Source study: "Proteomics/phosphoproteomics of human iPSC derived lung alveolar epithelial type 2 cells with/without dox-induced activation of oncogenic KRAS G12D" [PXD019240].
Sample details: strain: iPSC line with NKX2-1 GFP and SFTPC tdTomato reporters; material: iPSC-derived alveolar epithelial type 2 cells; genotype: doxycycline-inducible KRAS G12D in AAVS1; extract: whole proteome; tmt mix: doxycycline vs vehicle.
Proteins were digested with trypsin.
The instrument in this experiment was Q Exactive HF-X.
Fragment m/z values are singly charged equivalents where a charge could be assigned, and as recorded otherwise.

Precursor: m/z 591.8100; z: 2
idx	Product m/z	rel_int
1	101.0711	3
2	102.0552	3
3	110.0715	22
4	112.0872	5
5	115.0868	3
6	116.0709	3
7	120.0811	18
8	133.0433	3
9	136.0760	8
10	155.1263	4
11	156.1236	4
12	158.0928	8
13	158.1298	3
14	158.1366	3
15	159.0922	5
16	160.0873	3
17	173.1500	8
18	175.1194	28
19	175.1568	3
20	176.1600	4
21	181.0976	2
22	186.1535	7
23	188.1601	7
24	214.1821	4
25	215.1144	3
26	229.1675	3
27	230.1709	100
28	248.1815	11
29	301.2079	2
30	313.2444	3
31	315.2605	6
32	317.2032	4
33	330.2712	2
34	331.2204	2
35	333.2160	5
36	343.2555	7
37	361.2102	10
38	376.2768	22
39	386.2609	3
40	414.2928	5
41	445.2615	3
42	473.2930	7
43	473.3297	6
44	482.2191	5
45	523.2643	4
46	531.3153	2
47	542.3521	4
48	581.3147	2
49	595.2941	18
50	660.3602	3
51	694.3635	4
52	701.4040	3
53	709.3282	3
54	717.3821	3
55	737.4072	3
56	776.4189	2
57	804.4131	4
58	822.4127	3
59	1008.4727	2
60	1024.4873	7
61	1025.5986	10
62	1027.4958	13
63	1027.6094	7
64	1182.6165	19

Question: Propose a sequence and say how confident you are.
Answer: [TMT6plex]-MIGEGSFGR [99%]

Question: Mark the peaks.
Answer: 102.0552 -> Imm-E | 112.0872 -> Imm-R-NH3 | 120.0811 -> Imm-F | 158.0928 -> y1-NH3+ | 175.1194 -> y1+ | 215.1144 -> y2-NH3+ | 230.1709 -> whole tag | 333.2160 -> a1+ | 361.2102 -> b1+ | 523.2643 -> y5+ | 531.3153 -> b3+ | 660.3602 -> b4+ | 709.3282 -> y7+ | 717.3821 -> b5+ | 776.4189 -> a6+ | 804.4131 -> b6+ | 822.4127 -> y8+ | 1182.6165 -> precursor+

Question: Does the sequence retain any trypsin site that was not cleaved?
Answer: Count: 0.

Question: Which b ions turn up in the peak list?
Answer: b1, b3, b4, b5 and b6.

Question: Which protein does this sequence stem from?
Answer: Serine/threonine-protein kinase Nek3 (NEK3, P51956), residues 9 to 17; it is shared, with other genes numbering 1.